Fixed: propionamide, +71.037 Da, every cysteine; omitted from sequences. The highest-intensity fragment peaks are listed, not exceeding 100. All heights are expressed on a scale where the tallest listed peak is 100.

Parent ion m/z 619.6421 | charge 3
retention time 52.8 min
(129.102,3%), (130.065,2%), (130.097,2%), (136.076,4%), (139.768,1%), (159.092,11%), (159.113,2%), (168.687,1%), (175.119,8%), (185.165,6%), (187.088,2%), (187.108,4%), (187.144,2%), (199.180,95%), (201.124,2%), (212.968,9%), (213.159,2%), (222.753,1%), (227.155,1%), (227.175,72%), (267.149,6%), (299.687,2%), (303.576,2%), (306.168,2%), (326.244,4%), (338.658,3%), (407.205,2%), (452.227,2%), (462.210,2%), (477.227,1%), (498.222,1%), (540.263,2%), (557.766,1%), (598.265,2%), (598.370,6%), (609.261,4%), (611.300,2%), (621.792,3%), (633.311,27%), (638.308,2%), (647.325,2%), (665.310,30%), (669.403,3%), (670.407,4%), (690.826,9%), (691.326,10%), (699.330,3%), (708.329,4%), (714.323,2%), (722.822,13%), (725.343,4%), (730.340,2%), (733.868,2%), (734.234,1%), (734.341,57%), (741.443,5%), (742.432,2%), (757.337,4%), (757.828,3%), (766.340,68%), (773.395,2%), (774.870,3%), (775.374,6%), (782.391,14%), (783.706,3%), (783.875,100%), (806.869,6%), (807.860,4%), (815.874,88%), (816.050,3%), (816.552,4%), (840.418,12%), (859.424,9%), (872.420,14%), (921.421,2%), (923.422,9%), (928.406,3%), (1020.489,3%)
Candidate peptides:
1. LLVSDSYRPGWM(+15.99)NFR: 0.99
Theoretical neutral mass: 1855.9039 Da
Mass error: +0.3 ppm
Bonds covered: 9 of 14
From protein: medium-chain acyl-CoA ligase (ACSM5, E1BHV3)
Residues: 190-204
Organism: Bos taurus
Observed mass: 1855.904 Da
Stretches of unproven order: P9-F14
Interpreted peaks:
ion	m/z
Imm-Y	136.076
Imm-W	159.092
int. VS-CO	159.113
y1	175.119
int. LV-CO	185.165
int. VS	187.108
a2	199.180
int. LV	213.159
b2	227.175
b3	326.244
int. SYR	407.205
y7 2+	462.210
y8 2+	540.263
y9 2+	621.792
y10-CH4SO 2+	633.311
y10 2+	665.310
y11-CH4SO 2+	690.826
y11-CH4SO 2+ M+1	691.326
y11 2+	722.822
y12-CH4SO 2+	734.341
y12-H2O 2+	757.337
y12-NH3 2+	757.828
y12 2+	766.340
y13-CH4SO 2+	783.875
y13-H2O 2+	806.869
y13 2+	815.874
y14-CH4SO 2+	840.418
y7-CH4SO	859.424
y14 2+	872.420
y7	923.422

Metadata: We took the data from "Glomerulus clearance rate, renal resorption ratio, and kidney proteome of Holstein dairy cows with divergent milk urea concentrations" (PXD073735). The sample material stems from Bos taurus. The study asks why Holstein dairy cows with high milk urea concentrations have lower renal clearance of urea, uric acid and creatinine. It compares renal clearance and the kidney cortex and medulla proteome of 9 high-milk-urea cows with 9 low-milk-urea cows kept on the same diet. Sample details: strain: German Holstein; material: kidney cortex and medulla; medium: total mixed ration, 15% crude protein. Digestion enzyme: trypsin. The spectra were recorded on Q Exactive HF.